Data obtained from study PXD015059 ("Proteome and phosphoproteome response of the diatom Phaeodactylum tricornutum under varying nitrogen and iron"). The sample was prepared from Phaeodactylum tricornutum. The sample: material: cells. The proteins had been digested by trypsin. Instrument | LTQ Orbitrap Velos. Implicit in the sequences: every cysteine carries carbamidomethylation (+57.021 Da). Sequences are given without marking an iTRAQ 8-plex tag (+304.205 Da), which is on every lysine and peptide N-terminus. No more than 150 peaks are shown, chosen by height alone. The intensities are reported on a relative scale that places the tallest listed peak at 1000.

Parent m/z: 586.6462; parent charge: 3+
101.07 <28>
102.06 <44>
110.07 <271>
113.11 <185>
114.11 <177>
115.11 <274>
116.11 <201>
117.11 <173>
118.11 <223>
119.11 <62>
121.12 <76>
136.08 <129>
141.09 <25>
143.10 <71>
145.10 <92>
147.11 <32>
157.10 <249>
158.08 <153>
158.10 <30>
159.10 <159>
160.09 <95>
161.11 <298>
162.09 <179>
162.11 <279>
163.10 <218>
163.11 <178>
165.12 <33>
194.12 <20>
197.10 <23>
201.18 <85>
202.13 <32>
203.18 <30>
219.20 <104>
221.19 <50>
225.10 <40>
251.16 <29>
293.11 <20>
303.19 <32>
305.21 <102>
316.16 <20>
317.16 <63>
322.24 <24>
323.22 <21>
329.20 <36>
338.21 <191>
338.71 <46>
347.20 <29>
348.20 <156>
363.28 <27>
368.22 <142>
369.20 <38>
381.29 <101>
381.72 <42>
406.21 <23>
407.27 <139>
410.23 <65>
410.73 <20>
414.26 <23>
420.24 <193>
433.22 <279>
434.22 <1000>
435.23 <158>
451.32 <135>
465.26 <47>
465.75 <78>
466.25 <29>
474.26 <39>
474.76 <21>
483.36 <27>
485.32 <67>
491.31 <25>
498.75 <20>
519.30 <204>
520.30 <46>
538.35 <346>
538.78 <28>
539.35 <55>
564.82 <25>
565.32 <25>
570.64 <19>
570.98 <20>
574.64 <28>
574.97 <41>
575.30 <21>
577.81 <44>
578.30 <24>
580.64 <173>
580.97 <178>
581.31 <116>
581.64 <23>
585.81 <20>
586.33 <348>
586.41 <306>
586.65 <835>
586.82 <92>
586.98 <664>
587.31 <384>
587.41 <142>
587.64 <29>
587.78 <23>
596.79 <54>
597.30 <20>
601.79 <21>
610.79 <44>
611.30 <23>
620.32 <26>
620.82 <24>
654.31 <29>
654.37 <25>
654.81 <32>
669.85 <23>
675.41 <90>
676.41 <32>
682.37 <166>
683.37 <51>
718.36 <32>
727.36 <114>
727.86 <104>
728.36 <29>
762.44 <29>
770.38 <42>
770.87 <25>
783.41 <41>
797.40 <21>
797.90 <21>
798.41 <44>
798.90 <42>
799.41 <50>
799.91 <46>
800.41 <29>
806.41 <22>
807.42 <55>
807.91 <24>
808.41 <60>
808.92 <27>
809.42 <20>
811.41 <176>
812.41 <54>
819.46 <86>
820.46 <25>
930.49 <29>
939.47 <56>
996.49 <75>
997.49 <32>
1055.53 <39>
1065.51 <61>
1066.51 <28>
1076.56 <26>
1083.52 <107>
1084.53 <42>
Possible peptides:
1. DVYEQGSHSK (confidence 0.99)
Elemental formula: C62[13C]14H120N20[15N]2O25 | Calculated mass: 1756.9205 Da | Precursor error: -2.1 ppm | Bond coverage: 9 of 9 | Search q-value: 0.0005 | From protein: Uncharacterized protein (PTTT1_LOCUS39312, A0A8J9TIT4) | Location: 27-36 | Protein's organism: Phaeodactylum tricornutum | Neutral mass: 1756.917 Da
Matched peaks:
| m/z | ion |
|---|---|
| 451.32 | y1 |
| 538.35 | y2 |
| 675.41 | y3 |
| 338.21 | y3++ |
| 762.44 | y4 |
| 381.72 | y4++ |
| 819.46 | y5 |
| 410.23 | y5++ |
| 474.26 | y6++ |
| 1076.56 | y7 |
| 538.78 | y7++ |
| 620.32 | y8++ |
| 669.85 | y9++ |
| 420.24 | b1 |
| 519.30 | b2 |
| 682.37 | b3 |
| 811.41 | b4 |
| 939.47 | b5 |
| 996.49 | b6 |
| 1083.52 | b7 |
| 610.79 | b8++ |
| 654.31 | b9++ |
| 329.20 | y3-H2O++ |
| 930.49 | y6-NH3 |
| 465.26 | y6-H2O++ |
| 465.75 | y6-NH3++ |
| 1065.51 | b7-H2O |
| 601.79 | b8-H2O++ |
| 491.31 | a2 |
| 654.37 | a3 |
| 783.41 | a4 |
| 1055.53 | a7 |
| 580.64 | p-H2O+++ |
| 586.65 | p+++ |
| 101.07 | Imm-Q |
| 102.06 | Imm-E |
| 110.07 | Imm-H |
| 136.08 | Imm-Y |
| 113.11 | tag reporter |
| 114.11 | tag reporter |
| 115.11 | tag reporter |
| 116.11 | tag reporter |
| 117.11 | tag reporter |
| 118.11 | tag reporter |
| 119.11 | tag reporter |
| 121.12 | tag reporter |
| 338.71 | y3++ isotope |
| 410.73 | y5++ isotope |
| 466.25 | y6-NH3++ isotope |
| 474.76 | y6++ isotope |
| 539.35 | y2 isotope |
| 580.97 | p-H2O+++ isotope |
| 581.31 | p-H2O+++ 2nd isotope |
| 581.64 | p-H2O+++ 3rd isotope |
| 586.98 | p+++ isotope |
| 587.31 | p+++ 2nd isotope |
| 611.30 | b8++ isotope |
| 620.82 | y8++ isotope |
| 654.81 | b9++ isotope |
| 676.41 | y3 isotope |
| 683.37 | b3 isotope |
| 812.41 | b4 isotope |
| 820.46 | y5 isotope |
| 997.49 | b6 isotope |
| 1066.51 | b7-H2O isotope |
| 1084.53 | b7 isotope |